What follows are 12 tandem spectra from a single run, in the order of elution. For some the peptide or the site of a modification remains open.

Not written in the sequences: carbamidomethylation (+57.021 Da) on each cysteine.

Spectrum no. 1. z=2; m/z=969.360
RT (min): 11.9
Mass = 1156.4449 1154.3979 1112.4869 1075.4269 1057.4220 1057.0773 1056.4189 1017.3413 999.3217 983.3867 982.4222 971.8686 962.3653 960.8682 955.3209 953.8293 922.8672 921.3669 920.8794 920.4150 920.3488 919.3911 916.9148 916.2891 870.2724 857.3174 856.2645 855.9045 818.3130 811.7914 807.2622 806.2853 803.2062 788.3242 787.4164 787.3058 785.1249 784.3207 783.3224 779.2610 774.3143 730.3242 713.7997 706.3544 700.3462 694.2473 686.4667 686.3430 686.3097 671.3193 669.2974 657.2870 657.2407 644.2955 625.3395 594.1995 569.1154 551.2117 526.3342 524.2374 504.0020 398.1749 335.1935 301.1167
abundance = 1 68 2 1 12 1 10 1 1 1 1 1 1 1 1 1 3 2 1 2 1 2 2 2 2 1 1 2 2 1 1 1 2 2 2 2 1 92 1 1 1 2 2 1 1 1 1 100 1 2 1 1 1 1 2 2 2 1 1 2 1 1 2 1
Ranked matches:
* DGQTDS[Phospho]AAEESSSQETSK as its M+1 isotope [15%]
* DGQTDSAAEES[Phospho]SSQETSK as its M+1 isotope [5%]
* DGQTDSAAEESS[Phospho]SQETSK as its M+1 isotope [5%]
* anything else [75%]
Positional isomers that this scan does not fully resolve.
Measured neutral mass: 1936.705 Da (M+1 peak)
Peak identities, taking the likeliest candidate:
  301.1167 b3
  335.1935 y3
  657.2407 b7-H3PO4
  857.3174 b9-H3PO4
  955.3209 b9
  982.4222 y9

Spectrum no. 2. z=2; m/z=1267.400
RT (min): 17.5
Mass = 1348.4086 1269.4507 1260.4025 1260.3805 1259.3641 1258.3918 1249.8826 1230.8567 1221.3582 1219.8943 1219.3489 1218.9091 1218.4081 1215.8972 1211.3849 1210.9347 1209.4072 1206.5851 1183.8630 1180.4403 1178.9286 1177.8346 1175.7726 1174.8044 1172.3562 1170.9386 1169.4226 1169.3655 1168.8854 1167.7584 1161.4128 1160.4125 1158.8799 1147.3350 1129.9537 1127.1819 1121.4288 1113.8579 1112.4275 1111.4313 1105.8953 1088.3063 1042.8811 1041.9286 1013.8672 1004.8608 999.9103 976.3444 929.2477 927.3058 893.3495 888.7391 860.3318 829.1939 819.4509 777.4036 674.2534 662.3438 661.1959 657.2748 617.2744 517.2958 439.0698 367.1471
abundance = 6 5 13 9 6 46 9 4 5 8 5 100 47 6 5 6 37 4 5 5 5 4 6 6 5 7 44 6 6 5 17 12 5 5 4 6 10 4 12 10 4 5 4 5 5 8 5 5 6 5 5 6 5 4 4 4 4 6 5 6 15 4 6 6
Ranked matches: unassigned
Measured neutral mass: 2532.785 Da

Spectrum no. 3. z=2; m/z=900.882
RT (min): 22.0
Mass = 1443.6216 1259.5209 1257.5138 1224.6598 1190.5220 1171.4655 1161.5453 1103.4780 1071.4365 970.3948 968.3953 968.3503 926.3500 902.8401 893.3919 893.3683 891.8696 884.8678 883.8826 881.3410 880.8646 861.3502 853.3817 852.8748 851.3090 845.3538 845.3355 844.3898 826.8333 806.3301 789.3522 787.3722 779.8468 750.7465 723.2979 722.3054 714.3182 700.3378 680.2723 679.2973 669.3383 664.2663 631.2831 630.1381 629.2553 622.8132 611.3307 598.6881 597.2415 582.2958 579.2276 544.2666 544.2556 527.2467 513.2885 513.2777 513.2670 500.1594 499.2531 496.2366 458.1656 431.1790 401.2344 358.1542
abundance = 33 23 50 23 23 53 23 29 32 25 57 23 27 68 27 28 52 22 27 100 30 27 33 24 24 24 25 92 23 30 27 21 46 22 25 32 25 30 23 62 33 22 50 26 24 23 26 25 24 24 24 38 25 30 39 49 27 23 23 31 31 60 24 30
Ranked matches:
* LEDSVSTTSGGSS[Phospho]PGPSR [65%]
* anything else [35%]
Measured neutral mass: 1799.749 Da
Peak identities:
  358.1542 b3
  513.2777 y5
  544.2666 b5
  582.2958 y6-H3PO4
  629.2553 y13^2
  631.2831 b6
  669.3383 y7-H3PO4
  680.2723 y6
  714.3182 b7-H2O
  722.3054 y15^2
  806.3301 y8-H2O
  881.3410 y9
  891.8696 parent-H2O^2
  968.3953 y10
  1103.4780 b12-H2O
  1190.5220 b13-H3PO4
  1257.5138 y13
  1443.6216 y15

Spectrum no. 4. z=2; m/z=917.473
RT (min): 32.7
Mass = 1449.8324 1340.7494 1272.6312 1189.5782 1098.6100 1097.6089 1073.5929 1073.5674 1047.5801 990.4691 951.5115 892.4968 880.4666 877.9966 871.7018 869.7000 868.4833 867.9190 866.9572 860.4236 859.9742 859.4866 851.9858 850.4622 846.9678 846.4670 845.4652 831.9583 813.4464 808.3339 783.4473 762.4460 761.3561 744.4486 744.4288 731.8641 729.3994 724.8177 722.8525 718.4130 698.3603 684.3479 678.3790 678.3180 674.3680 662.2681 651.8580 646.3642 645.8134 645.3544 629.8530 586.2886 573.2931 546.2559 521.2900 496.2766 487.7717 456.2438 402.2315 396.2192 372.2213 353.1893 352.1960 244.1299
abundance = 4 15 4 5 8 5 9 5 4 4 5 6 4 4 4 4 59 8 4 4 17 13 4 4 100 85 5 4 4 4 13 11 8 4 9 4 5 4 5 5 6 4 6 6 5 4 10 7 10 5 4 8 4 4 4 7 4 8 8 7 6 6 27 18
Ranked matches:
* TS[Phospho]PKPAVVETVTTAKPQ [85%]
* T[Phospho]SPKPAVVETVTTAKPQ [15%]
Positional isomers that this scan does not fully resolve.
Theoretical neutral mass: 1832.9285 Da | Explained intensity: 34% | Source protein: Methionine--tRNA ligase, cytoplasmic (MARS1, P56192) | Measured neutral mass: 1832.931 Da | Order taken from the database: P3-K4, P5-V7, T13-A14, P16-Q17
Peak identities, taking the likeliest candidate:
  244.1299 y2
  372.2213 y3
  396.2192 b4-H3PO4
  402.2315 int. TTAK
  496.2766 int. PAVVE
  586.2886 b11-H2O^2
  645.3544 y6
  645.8134 b12^2
  722.8525 b14-H2O^2
  731.8641 b14^2
  744.4288 y7
  761.3561 b7
  762.4460 b8-H3PO4
  783.4473 y15^2
  845.4652 y8
  860.4236 b8
  866.9572 y16^2
  868.4833 parent-H3PO4^2
  1073.5929 y10
  1189.5782 b11
  1272.6312 b12-H2O
  1340.7494 y13

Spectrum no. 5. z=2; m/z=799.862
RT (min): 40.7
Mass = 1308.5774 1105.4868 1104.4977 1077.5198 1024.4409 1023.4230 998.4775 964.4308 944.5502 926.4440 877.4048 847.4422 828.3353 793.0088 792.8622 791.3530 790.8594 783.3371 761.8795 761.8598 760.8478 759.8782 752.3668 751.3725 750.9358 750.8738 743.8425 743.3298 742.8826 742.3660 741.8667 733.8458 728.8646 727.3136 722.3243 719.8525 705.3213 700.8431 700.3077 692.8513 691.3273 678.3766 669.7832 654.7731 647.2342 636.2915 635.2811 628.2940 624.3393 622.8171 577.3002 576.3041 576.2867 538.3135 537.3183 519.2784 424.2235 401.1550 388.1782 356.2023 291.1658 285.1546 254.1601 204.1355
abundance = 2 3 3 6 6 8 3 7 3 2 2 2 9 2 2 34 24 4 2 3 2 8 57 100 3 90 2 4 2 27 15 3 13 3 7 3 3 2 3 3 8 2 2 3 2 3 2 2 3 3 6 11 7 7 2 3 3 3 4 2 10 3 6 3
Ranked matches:
* RPTS[Phospho]ISWDGLDSGK [65%]
* RPT[Phospho]SISWDGLDSGK [30%]
Positional isomers that this scan does not fully resolve.
Source protein: Phosphatidylethanolamine-binding protein 1 (PEBP1, P30086) | Measured neutral mass: 1597.709 Da
Peak identities, taking the likeliest candidate:
  204.1355 y2
  254.1601 b2
  291.1658 y3
  388.1782 y4-H2O
  424.2235 b4-H3PO4
  519.2784 y5
  537.3183 b5-H3PO4
  576.3041 y6
  624.3393 b6-H3PO4
  635.2811 b5
  654.7731 b11^2
  691.3273 y7
  722.3243 b6
  750.8738 parent-H3PO4^2
  751.3725 parent-H3PO4^2 iso1
  790.8594 parent-H2O^2
  791.3530 parent-NH3^2
  877.4048 y8
  964.4308 y9
  1023.4230 b8
  1077.5198 y10
  1308.5774 b11

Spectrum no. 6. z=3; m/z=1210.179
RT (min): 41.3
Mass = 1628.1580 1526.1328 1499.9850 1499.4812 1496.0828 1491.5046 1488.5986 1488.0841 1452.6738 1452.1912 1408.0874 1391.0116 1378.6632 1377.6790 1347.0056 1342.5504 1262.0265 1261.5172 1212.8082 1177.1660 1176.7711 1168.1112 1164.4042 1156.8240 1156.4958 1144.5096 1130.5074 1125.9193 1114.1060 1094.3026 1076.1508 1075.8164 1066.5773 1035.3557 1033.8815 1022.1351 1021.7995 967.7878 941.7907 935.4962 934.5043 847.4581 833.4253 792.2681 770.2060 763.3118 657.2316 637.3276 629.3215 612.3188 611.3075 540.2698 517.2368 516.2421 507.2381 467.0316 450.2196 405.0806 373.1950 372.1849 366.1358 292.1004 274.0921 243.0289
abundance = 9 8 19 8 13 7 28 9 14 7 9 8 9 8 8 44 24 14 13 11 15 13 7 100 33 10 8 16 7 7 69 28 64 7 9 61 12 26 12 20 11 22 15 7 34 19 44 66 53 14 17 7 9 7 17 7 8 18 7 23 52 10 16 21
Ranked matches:
* ATAQPPAPLSPDSGSPS[Phospho]PDSGSAS[Phospho]PVEEEDVGSSEK as its M+2 isotope [20%]
* ATAQPPAPLSPDSGS[Phospho]PSPDSGSAS[Phospho]PVEEEDVGSSEK as its M+2 isotope [10%]
* ATAQPPAPLSPDSGSPSPDSGS[Phospho]AS[Phospho]PVEEEDVGSSEK as its M+2 isotope [5%]
* anything else [65%]
Positional isomers that this scan does not fully resolve.
Measured neutral mass: 3627.515 Da (M+2 peak)
Peak identities, taking the likeliest candidate:
  372.1849 b4
  450.2196 y4
  507.2381 y5
  637.3276 b7
  763.3118 y14-NH3^2
  847.4581 b9
  934.5043 b10
  1347.0056 y26^2
  1377.6790 b15
  1628.1580 y32^2

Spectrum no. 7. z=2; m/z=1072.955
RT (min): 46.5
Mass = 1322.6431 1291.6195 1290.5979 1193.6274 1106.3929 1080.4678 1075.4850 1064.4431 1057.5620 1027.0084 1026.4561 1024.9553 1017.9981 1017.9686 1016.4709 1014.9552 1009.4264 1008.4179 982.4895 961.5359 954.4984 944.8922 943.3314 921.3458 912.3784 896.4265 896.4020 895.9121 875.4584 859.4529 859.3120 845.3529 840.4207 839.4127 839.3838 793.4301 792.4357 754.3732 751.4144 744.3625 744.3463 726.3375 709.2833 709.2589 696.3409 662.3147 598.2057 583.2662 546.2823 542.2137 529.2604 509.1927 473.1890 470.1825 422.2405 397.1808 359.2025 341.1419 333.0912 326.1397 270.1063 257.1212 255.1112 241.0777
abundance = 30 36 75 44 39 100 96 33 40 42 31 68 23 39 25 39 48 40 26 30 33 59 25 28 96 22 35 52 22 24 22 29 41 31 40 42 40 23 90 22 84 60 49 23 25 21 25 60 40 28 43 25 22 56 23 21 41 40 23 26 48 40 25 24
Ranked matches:
* QGAPGDAELSLYDS[Phospho]EEDIR [60%]
* anything else [40%]
Measured neutral mass: 2143.895 Da
Peak identities:
  257.1212 b3
  509.1927 b6-NH3
  709.2833 b8-NH3
  839.3838 b9
  845.3529 y7-H3PO4
  895.9121 y16-H3PO4^2
  943.3314 y7
  944.8922 y16^2
  1008.4179 y8-H3PO4
  1009.4264 y8-H3PO4 iso1
  1064.4431 parent-NH3^2
  1106.3929 y8

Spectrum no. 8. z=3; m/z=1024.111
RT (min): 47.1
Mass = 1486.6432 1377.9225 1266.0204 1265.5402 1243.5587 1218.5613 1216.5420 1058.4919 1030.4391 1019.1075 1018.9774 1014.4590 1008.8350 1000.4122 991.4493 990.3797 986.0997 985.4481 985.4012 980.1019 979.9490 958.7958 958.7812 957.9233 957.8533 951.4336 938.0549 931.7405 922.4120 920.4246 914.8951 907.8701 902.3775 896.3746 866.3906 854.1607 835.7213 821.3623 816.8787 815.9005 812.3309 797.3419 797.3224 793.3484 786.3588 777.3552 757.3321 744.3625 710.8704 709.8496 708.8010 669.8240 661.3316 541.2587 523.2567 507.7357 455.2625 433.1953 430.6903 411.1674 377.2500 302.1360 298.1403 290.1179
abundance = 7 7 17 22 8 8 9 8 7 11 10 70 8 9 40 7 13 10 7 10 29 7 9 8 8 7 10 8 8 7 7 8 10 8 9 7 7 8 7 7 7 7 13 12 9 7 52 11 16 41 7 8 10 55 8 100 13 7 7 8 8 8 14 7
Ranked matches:
* ATAPEAPS[Phospho]PPSADVNS[Phospho]PPPLPPPTS[Phospho]PGGPK [30%]
* ATAPEAPSPPS[Phospho]ADVNS[Phospho]PPPLPPPTS[Phospho]PGGPK [20%]
* ATAPEAPS[Phospho]PPSADVNS[Phospho]PPPLPPPT[Phospho]SPGGPK [5%]
* anything else [45%]
Positional isomers that this scan does not fully resolve.
Measured neutral mass: 3069.311 Da
Peak identities, taking the likeliest candidate:
  298.1403 int. APE
  455.2625 y5
  507.7357 y10^2
  523.2567 b6-H2O
  541.2587 b6
  661.3316 y13^2
  709.8496 y14^2
  744.3625 y15-H3PO4^2
  793.3484 y15^2
  902.3775 b9
  991.4493 parent-H3PO4^3
  1014.4590 y10
  1216.5420 y24-H3PO4^2
  1265.5402 y24^2

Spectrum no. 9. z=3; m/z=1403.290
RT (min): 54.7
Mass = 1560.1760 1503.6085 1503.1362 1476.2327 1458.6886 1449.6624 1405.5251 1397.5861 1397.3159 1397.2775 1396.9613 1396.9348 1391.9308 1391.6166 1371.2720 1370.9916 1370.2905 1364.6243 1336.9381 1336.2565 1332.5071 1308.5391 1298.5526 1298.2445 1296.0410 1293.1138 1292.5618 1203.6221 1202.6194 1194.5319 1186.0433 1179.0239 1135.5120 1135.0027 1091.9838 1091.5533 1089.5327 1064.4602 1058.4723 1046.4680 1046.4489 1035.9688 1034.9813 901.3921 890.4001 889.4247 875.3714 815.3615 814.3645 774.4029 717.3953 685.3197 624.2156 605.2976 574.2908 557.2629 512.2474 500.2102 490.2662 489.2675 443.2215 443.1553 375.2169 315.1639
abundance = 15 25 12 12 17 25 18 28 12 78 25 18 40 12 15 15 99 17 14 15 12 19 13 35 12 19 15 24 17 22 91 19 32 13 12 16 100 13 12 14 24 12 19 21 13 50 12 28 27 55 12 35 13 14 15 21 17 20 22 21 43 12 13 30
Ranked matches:
* NSIQNQESYEDGPCTITSNKNS[Phospho]DNNLLSLDGLDNEVK as its M+2 isotope [35%]
* NSIQNQESYEDGPCTITS[Phospho]NKNSDNNLLSLDGLDNEVK as its M+2 isotope [20%]
* NSIQNQESYEDGPCTITS[Phospho]NKN[Deamidated]SDNNLLSLDGLDNEVK as its M+1 isotope [5%]
* NSIQNQESYEDGPCTIT[Phospho]SNKNSDNNLLSLDGLDNEVK as its M+2 isotope [5%]
* anything else [35%]
Measured neutral mass: 4206.848 Da (M+2 peak)
Peak identities, taking the likeliest candidate:
  315.1639 b3
  375.2169 y3
  443.2215 b4
  489.2675 y4
  500.2102 int. QNQE
  557.2629 b5
  685.3197 b6
  774.4029 y7
  814.3645 b7
  815.3615 b7 iso1
  889.4247 y8
  901.3921 b8
  1046.4489 b9-H2O
  1064.4602 b9
  1089.5327 y10
  1135.0027 y20^2
  1135.5120 y20^2 iso1
  1202.6194 y11
  1203.6221 y11 iso1
  1308.5391 b11
  1396.9348 parent-NH3^3
  1397.2775 parent-NH3^3 iso1
  1449.6624 y26^2

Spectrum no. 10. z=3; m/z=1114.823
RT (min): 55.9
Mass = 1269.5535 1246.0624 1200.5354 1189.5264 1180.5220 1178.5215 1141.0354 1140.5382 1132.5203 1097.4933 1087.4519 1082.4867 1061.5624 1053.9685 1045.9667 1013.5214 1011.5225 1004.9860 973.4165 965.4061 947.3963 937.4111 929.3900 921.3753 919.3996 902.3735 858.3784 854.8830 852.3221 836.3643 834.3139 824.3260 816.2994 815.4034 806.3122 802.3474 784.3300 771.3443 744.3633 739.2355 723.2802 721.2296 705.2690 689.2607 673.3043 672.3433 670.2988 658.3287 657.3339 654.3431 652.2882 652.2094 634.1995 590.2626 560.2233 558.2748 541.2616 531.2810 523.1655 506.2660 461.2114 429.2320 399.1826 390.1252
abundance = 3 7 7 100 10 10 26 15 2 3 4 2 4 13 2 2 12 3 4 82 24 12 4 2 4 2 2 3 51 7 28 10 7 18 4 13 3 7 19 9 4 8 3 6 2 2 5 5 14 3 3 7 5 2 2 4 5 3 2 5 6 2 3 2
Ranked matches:
* EYDEDSLIPSSPATETSDNIS[Phospho]PVASPVHTGF [98%]
Theoretical neutral mass: 3341.4501 Da | Explained intensity: 81% | Source protein: Ankyrin-1 (ANK1, P16157) | Measured neutral mass: 3341.447 Da | Order taken from the database: E1-D5, P9-S10, P12-T14, T16-I20, P22-V23, P26-V27, H28-F31
Peak identities:
  390.1252 b3-H2O
  399.1826 int. PATE
  429.2320 int. DSLI
  461.2114 y4
  506.2660 y10^2
  523.1655 int. YDED
  541.2616 int. PSSPAT
  634.1995 b5-H2O
  652.2094 b5
  654.3431 y13-H3PO4^2
  657.3339 y6
  721.2296 b6-H2O
  739.2355 b6
  744.3633 y7
  815.4034 y8
  824.3260 a7
  834.3139 b7-H2O
  852.3221 b7
  854.8830 y16^2
  919.3996 y17^2
  937.4111 a8
  947.3963 b8-H2O
  965.4061 b8
  1004.9860 y20-H3PO4^2
  1011.5225 y10
  1053.9685 y20^2
  1097.4933 y21^2
  1140.5382 y23-H3PO4^2
  1141.0354 y23-H3PO4^2 iso1
  1178.5215 y11
  1180.5220 y23-H2O^2
  1189.5264 y23^2
  1246.0624 y24^2

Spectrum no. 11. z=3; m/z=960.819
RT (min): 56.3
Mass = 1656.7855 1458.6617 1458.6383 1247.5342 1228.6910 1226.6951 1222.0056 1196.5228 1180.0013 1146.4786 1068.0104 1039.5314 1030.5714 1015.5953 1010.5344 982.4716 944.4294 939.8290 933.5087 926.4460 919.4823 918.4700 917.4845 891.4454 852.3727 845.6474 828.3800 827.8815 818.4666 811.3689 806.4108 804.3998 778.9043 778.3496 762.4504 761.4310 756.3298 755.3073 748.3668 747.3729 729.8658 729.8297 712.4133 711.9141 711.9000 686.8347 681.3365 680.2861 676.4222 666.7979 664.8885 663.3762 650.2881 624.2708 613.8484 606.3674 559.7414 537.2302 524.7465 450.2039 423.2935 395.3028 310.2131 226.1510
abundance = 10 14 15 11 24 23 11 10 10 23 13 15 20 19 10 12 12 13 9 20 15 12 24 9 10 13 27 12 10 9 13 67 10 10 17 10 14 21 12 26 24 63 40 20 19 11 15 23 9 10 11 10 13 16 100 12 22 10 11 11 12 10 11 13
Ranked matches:
* DSDKPET[Phospho]PPVVNVPVPVLIGPISGMSR [70%]
* DS[Phospho]DKPETPPVVNVPVPVLIGPISGMSR [30%]
Positional isomers that this scan does not fully resolve.
Source protein: Protein MON2 homolog (MON2, Q7Z3U7) | Measured neutral mass: 2879.435 Da
Peak identities, taking the likeliest candidate:
  310.2131 int. PVL
  423.2935 int. PVLI
  450.2039 y4
  524.7465 b10-H3PO4^2
  613.8484 y12^2
  663.3762 y13^2
  680.2861 b12^2
  711.9141 y14^2
  729.8297 b13^2
  747.3729 y7
  755.3073 b7-H3PO4
  761.4310 y15^2
  778.3496 b14^2
  778.9043 b15-H3PO4^2
  804.3998 y8
  818.4666 y16^2
  827.8815 b15^2
  852.3727 b8-H3PO4
  917.4845 y9
  933.5087 b18-H3PO4^2
  1030.5714 y10
  1146.4786 b10
  1226.6951 y12
  1458.6617 b13

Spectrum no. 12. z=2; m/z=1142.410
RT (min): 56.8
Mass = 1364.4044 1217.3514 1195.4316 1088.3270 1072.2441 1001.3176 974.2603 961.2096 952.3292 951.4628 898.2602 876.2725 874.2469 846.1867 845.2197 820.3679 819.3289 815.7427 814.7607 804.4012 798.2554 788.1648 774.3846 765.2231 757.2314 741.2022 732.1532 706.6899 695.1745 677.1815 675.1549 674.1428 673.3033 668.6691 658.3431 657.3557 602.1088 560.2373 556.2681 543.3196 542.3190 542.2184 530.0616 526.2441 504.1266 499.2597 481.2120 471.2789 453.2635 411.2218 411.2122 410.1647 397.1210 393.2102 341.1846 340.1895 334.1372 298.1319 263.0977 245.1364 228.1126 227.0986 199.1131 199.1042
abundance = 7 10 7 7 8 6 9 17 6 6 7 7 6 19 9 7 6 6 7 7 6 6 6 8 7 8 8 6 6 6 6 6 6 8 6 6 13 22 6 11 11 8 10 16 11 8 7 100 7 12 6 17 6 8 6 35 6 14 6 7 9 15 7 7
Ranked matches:
* GDM[Oxidation]S[Phospho]DEDDENEFFDAPEII [90%]
Theoretical neutral mass: 2282.8086 Da | Explained intensity: 31% | Source protein: Oxysterol-binding protein 1 (OSBP, P22059) | Measured neutral mass: 2282.805 Da | Order taken from the database: G1-D5, E6-D7, E9-F12, P16-I19
Peak identities:
  334.1372 int. FDA
  411.2218 int. APEI
  453.2635 y4-H2O
  471.2789 y4
  542.3190 y5
  602.1088 b5
  657.3557 y6
  804.4012 y7
  846.1867 b7
  961.2096 b8
  1072.2441 b9-H2O

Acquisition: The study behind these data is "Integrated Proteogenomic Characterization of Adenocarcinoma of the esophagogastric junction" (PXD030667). Sample origin: Homo sapiens. The sample was digested using trypsin. Acquired on autoflex.